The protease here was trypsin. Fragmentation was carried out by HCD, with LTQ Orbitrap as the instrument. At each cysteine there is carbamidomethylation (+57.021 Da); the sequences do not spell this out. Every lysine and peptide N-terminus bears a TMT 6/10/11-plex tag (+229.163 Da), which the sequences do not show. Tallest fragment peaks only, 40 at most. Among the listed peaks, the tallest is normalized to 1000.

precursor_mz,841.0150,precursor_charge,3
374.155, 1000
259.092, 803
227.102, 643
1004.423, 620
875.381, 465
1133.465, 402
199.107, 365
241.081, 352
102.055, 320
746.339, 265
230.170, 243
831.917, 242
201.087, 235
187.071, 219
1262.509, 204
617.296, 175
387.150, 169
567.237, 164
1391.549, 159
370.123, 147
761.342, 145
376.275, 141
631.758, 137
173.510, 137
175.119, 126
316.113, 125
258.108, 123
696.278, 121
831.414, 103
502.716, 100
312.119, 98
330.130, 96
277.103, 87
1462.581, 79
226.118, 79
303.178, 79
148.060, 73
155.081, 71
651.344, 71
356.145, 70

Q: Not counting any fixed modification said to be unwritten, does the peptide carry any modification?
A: No, nothing to report.

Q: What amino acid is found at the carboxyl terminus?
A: E = glutamate.

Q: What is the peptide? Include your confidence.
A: {"EEEEEEEEEAEAGEEAVPEE": "99%"}

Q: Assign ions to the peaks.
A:
y1+ 148.060
y2+ 277.103
y3+ 374.155
b3+ 617.296
b4+ 746.339
b5+ 875.381
b6+ 1004.423
b7+ 1133.465
b8+ 1262.509
b9+ 1391.549
b10+ 1462.581
y2-H2O+ 259.092
y3-H2O+ 356.145
GE internal 187.071
PE-CO internal 199.107
EA internal 201.087
PE internal 227.102
EAG internal 258.108
EEA-H2O internal 312.119
GEE internal 316.113
EEA internal 330.130
EAGE internal 387.150
immonium E 102.055
whole tag 230.170

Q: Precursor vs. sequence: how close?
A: Since the calculated m/z is 841.0152, the error works out to -0.2 ppm.

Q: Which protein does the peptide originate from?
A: Chromogranin-A (CHGA, P10645), residues 228 to 247.

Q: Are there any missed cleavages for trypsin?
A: Missed cleavages: none.